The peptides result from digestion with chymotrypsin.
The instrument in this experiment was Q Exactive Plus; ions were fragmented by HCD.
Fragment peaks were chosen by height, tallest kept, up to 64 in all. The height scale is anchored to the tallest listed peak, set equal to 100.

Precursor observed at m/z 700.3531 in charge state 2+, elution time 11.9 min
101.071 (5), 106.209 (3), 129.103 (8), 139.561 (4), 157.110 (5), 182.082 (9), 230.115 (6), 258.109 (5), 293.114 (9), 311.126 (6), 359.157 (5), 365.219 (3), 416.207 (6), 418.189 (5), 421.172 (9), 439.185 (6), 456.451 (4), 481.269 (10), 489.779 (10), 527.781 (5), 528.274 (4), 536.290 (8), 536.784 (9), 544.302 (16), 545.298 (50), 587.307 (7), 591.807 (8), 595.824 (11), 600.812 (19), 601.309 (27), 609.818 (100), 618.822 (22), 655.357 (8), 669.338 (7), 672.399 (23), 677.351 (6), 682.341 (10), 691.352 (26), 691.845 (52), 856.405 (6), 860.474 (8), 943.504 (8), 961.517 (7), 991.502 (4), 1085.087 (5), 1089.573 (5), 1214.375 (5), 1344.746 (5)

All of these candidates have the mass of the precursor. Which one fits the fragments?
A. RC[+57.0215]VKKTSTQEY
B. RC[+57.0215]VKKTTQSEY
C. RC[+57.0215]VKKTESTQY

The answer is A, RC[+57.0215]VKKTSTQEY. Tally of matched b and y ions: 13 for A, 9 for B and 6 for C.

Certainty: confident, 99%
Peaks accounted for:
b10^2+: 609.818
p-NH3^2+: 691.845
b9^2+: 545.298
b10-NH3^2+: 601.309
p-H2O^2+: 691.352
b5: 672.399
b10-H2O^2+: 600.812
b4: 544.302
b8^2+: 481.269
y1: 182.082
y2-H2O: 293.114
y3-H2O: 421.172
b9-NH3^2+: 536.784
b8-H2O: 943.504
b9-H2O^2+: 536.290
b7: 860.474
b8: 961.517
b3: 416.207
y2: 311.126
y7: 856.405
y3: 439.185
internal TQ: 230.115
b9: 1089.573
internal TQE: 359.157
immonium Q: 101.071
internal QE: 258.109